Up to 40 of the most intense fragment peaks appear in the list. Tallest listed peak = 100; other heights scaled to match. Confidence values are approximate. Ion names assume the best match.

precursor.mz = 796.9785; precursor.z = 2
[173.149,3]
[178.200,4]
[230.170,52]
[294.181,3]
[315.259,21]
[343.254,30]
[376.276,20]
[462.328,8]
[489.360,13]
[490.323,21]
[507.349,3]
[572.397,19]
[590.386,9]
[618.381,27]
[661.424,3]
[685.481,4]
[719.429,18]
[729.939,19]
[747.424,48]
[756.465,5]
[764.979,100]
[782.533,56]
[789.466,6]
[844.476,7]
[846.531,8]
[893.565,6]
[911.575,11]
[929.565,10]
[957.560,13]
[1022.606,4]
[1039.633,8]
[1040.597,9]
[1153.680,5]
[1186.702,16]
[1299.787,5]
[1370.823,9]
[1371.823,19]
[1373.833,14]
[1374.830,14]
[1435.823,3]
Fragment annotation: 230.170 = whole tag, 315.259 = a1, 343.254 = b1, 376.276 = y1, 462.328 = a2, 489.360 = y2, 490.323 = b2, 572.397 = y3-64, 590.386 = a3, 618.381 = b3, 685.481 = y4-64, 719.429 = a4, 747.424 = b4, 764.979 = p-64^2+, 782.533 = y5-64, 844.476 = b5, 846.531 = y5, 911.575 = y6-64, 929.565 = a6, 957.560 = b6, 1039.633 = y7-64, 1040.597 = b7-64, 1153.680 = b8-64, 1186.702 = y8-64
Call: (tmt)-LFQEPLM(ox)LK(tmt)
Probability: 99%
Modifications: a TMT 6/10/11-plex tag on the N-terminus, oxidation on M7 and a TMT 6/10/11-plex tag on K9
Formula: C69[13C]8H127N13[15N]2O18S
Mass error: +0.7 ppm
Species: Mus musculus
Stretches of unproven order: none

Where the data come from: The biological source of the sample is Mus musculus. Experimental condition: run type: fraction series; material: liver; genotype: Hlcs floxed; time: 24 h fasted; tmt mix: eGFP-injected control and iCre-injected Hlcs liver knockout; fraction: 12. Digest: trypsin. Mass spectrometer: Orbitrap Fusion Lumos. Fragmentation method: HCD.